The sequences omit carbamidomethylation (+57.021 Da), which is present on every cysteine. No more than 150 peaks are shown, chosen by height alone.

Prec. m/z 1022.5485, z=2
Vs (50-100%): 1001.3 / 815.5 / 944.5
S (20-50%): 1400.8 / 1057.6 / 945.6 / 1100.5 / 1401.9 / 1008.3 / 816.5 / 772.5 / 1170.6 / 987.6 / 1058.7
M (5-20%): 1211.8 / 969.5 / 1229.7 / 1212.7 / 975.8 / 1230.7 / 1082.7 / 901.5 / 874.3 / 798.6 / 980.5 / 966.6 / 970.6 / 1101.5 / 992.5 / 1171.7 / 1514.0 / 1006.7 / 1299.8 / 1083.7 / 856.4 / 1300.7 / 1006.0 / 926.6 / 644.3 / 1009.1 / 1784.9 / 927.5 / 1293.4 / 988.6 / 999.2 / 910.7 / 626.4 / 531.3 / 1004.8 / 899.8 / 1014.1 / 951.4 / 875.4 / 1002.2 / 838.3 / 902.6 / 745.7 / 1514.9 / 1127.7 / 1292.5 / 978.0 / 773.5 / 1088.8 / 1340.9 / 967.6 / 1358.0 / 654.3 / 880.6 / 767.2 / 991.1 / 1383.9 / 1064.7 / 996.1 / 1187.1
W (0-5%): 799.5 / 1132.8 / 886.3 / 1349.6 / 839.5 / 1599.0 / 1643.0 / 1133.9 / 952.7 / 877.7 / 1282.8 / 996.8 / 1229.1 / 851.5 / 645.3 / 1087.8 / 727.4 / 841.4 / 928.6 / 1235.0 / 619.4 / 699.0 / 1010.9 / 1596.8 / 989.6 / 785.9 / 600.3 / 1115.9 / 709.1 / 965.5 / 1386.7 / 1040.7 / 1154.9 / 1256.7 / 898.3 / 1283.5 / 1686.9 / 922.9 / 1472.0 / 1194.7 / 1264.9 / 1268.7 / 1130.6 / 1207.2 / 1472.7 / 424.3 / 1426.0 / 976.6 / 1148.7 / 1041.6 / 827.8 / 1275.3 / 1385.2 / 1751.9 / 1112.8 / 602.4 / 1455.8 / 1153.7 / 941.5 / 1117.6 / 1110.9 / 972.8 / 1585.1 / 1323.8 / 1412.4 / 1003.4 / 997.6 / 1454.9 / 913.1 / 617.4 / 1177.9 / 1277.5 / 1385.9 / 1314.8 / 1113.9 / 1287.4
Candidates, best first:
- SDTVGAITEILEPVK[+43.0058]ETAK (85%)
Mods: carbamylation on K15
Molecular formula: C88H150N22O33
Calculated monoisotopic mass: 2043.0736 Da
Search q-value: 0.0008
Taxon: Bacillus subtilis
Observed mass: 2043.082 Da
Peak identities:
m/z 619.4: y(5)
m/z 815.5: y(7)
m/z 944.5: y(8)
m/z 1057.6: y(9)
m/z 1170.6: y(10)
m/z 1299.8: y(11)
m/z 1400.8: y(12)
m/z 1514.0: y(13)
m/z 531.3: b(6)
m/z 644.3: b(7)
m/z 874.3: b(9)
m/z 987.6: b(10)
m/z 1100.5: b(11)
m/z 1229.7: b(12)
m/z 1596.8: b(15)
m/z 926.6: y(8)-H2O
m/z 626.4: b(7)-H2O
m/z 727.4: b(8)-H2O
m/z 856.4: b(9)-H2O
m/z 969.5: b(10)-H2O
m/z 1082.7: b(11)-H2O
m/z 1211.8: b(12)-H2O
m/z 645.3: b(7) 13C
m/z 816.5: y(7) 13C
m/z 875.4: b(9) 13C
m/z 945.6: y(8) 13C
m/z 970.6: b(10)-H2O 13C
m/z 988.6: b(10) 13C
m/z 1058.7: y(9) 13C
m/z 1083.7: b(11)-H2O 13C
m/z 1101.5: b(11) 13C
m/z 1171.7: y(10) 13C
m/z 1212.7: b(12)-H2O 13C
m/z 1230.7: b(12) 13C
m/z 1300.7: y(11) 13C
m/z 1401.9: y(12) 13C
m/z 1514.9: y(13) 13C

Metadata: The sample derives from Bacillus subtilis subsp. subtilis str. 168. Sample details: strain: 168 trp+; material: cells; extract: Lys-C digest; method: LTQ Orbitrap Elite, CID. Ion dissociation was performed by CID. MS2 resolution: low (0.5 m/z tolerance).